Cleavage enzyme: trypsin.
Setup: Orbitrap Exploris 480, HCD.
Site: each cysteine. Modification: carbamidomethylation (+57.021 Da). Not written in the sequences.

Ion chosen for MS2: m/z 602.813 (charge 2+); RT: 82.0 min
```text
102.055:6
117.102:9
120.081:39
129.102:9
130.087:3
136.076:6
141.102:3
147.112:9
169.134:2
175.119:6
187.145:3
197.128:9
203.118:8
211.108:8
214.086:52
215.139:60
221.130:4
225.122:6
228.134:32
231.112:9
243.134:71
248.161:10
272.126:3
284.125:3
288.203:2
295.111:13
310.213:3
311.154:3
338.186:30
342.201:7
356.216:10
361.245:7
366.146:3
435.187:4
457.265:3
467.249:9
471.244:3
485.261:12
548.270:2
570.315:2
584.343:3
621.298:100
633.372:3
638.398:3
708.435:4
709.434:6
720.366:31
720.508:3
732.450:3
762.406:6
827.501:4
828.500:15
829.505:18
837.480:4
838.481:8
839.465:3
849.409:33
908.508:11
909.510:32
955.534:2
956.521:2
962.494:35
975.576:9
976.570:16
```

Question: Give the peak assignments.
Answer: a1 at 102.06; imm. Y at 136.08; int. VP-CO at 169.13; y1 at 175.12; int. VP at 197.13; a2 at 215.14; b2-H2O at 225.12; b2 at 243.13; int. PAD at 284.13; y5²⁺ at 311.15; y2 at 338.19; int. LEV at 342.20; b3 at 356.22; a4 at 457.27; b4-H2O at 467.25; b4 at 485.26; y5 at 621.30; y6 at 720.37; y7 at 849.41; y8 at 962.49

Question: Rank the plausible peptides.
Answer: EILEVPADYR
How sure: 99%

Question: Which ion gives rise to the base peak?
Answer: Peak m/z 621.298 -> y5: the last 5 residues (PADYR), charge 1+.

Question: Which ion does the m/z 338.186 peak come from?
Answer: You are looking at y2 at m/z 338.186, which corresponds to the last 2 residues (YR), charge 1+.